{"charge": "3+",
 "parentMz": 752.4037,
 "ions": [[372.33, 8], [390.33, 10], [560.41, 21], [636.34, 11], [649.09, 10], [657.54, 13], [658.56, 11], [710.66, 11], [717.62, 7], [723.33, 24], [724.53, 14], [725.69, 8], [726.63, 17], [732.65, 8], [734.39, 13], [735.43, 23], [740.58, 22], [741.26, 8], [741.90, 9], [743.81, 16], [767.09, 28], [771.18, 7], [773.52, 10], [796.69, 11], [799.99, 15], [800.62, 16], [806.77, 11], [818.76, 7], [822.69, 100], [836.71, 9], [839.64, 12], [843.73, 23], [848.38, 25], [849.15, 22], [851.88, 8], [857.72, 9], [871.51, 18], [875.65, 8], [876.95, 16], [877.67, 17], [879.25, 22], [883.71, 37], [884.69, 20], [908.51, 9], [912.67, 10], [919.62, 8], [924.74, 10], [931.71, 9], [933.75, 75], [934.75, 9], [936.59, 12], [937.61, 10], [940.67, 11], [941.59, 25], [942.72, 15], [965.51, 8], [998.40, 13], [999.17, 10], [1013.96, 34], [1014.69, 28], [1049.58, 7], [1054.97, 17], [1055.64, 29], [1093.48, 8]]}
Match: QFVDGLLYLLQEIYGIENK [high, 99%]
Mods: none
Elemental formula: C106H163N23O31
Calculated mass: 2254.1885 Da
Precursor error: +0.3 ppm
Cleavages seen: 11 of 18
Precursor neutral mass: 2254.189 Da
Ions assigned: 933.75 (b16++); 883.71 (y15++); 767.09 (b13++); 848.38 (b14++); 723.33 (y6); 560.41 (y5); 876.95 (b15++); 724.53 (y6 iso1); 936.59 (b8); 839.64 (b14-H2O++); 710.66 (b12++); 390.33 (y3); 773.52 (b7); 741.90 (y12++); 372.33 (y3-H2O); 965.51 (y8); 1093.48 (y9); 1049.58 (b9)

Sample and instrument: The biological source of the sample is Magallana gigas. Recorded for this sample: material: gill mitochondria; extract: phosphoprotein-enriched mitochondrial proteins. Digested with trypsin. Fragment m/z values are accurate only to about 0.5.